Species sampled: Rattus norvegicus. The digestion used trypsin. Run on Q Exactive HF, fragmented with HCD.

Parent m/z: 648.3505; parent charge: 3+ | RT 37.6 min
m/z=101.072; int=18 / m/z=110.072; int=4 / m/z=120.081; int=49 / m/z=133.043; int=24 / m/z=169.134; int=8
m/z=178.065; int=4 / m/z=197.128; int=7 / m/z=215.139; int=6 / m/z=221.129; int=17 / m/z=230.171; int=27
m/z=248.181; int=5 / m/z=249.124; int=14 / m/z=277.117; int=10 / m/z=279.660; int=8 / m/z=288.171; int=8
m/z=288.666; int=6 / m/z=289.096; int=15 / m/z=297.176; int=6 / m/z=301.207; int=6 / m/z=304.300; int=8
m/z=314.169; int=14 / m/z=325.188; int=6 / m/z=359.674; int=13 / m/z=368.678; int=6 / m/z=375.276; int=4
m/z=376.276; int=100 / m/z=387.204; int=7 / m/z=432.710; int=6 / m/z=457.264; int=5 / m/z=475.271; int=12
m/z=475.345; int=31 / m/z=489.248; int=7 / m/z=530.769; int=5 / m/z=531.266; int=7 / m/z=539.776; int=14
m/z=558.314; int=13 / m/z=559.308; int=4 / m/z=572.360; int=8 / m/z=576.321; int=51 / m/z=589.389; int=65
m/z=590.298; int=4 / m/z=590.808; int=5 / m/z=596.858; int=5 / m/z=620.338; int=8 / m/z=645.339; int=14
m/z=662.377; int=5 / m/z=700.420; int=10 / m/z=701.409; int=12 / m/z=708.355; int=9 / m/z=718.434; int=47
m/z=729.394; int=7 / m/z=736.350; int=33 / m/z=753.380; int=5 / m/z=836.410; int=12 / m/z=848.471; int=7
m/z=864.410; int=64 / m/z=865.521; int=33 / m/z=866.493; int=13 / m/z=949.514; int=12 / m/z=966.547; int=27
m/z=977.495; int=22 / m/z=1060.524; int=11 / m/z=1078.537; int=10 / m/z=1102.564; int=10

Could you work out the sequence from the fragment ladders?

The precursor is at m/z 648.3505, its charge is 3+, and its neutral mass is 1942.030 Da.

y series | from C-terminus | start H2O + H+ (19.018):
y1 376.276: +357.258 = K(+229.16)
y2 475.345: +99.069 = V
y3 589.389: +114.044 = N
y4 718.434: +129.045 = E
y6 966.547: +248.113 = tentatively F + T, order unknown
Spacing between the final y ion and MH+: 976.49 = an unassigned stretch

Series: b; read from: N-terminus; start: a proton (1.007):
b1 301.207: +300.200 = A with the terminal +229.16
b3 475.271: +174.064 = perhaps S + S
b4 576.321: +101.050 = T
b5 736.350: +160.029 = C(+57.02)
b6 864.410: +128.060 = Q
b7 977.495: +113.085 = L/I
b8 1078.537: +101.042 = T

Across the two ladders, b 1078.537 to the complement of y 718.434: 147.07 = F

Together the steps give [TMT6plex]-A{174.064}TC[Carbamidomethyl]QLTFENVK[TMT6plex], with each open stretch written as its mass. L stands for leucine or isoleucine, which have the same mass.

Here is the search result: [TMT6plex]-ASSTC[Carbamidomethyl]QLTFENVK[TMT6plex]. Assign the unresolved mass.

SS accounts for the 174.064 gap (calc. 174.064).
The whole peptide comes to 1942.024 Da, against 1942.030 measured.

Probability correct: 0.99
Assigned peaks: 101.072 immonium Q, 120.081 immonium F, 133.043 immonium C(cam), 197.128 int LT-H2O, 215.139 int LT, 221.129 int TF-CO, 230.171 whole tag, 249.124 int TF, 277.117 int FE, 289.096 int C[Carbamidomethyl]Q, 301.207 b1, 376.276 y1, 457.264 b3-H2O, 475.271 b3, 475.345 y2, 558.314 b4-H2O, 572.360 y3-NH3, 576.321 b4, 589.389 y3, 700.420 y4-H2O, 701.409 y4-NH3, 708.355 a5, 718.434 y4, 736.350 b5, 836.410 a6, 848.471 y5-NH3, 864.410 b6, 949.514 y6-NH3, 966.547 y6, 977.495 b7, 1060.524 b8-H2O, 1078.537 b8